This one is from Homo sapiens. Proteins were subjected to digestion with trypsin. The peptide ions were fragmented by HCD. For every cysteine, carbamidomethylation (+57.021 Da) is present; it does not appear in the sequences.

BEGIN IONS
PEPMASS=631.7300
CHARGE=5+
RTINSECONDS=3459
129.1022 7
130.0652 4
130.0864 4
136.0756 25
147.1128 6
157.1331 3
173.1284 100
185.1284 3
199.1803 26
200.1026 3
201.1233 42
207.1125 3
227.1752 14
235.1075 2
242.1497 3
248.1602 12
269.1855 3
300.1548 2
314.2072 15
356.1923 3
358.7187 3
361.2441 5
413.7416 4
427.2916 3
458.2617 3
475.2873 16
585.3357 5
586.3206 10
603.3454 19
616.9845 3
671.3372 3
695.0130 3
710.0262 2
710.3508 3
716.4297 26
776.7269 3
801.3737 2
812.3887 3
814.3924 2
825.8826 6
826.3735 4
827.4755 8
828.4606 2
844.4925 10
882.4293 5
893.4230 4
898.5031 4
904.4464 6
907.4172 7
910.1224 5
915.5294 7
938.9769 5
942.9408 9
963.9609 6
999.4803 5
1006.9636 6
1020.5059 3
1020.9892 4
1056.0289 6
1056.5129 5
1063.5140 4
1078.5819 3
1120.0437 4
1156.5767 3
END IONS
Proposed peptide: SLLLADLDKEEKEKDWYYAQLQNLTK (fairly high, 90%)
Modified residues: none | Chemical formula: C143H224N34O46 | Precursor error: -3.1 ppm | Backbone bonds with an ion: 12 of 25 | From protein: Adenomatous polyposis coli protein (APC, P25054) | Protein positions: 142-167 | Protein's organism: Homo sapiens | Order taken from the database: S1-L2, A5-Y17
Identified fragments:
  147.1128 y1
  248.1602 y2
  361.2441 y3
  475.2873 y4
  603.3454 y5
  716.4297 y6
  358.7187 y6++
  844.4925 y7
  915.5294 y8
  458.2617 y8++
  1078.5819 y9
  910.1224 y22+++
  201.1233 b2
  314.2072 b3
  427.2916 b4
  129.1022 y1-H2O
  130.0864 y1-NH3
  585.3357 y5-H2O
  586.3206 y5-NH3
  413.7416 y7-H2O++
  898.5031 y8-NH3
  1020.5059 y16-NH3++
  173.1284 a2
  157.1331 internal LA-CO
  185.1284 internal LA
  199.1803 internal LL-CO
  200.1026 internal AQ
  207.1125 internal YA-CO
  227.1752 internal LL
  235.1075 internal YA
  242.1497 internal QL
  300.1548 internal LAD
  356.1923 internal LQN
  136.0756 Imm-Y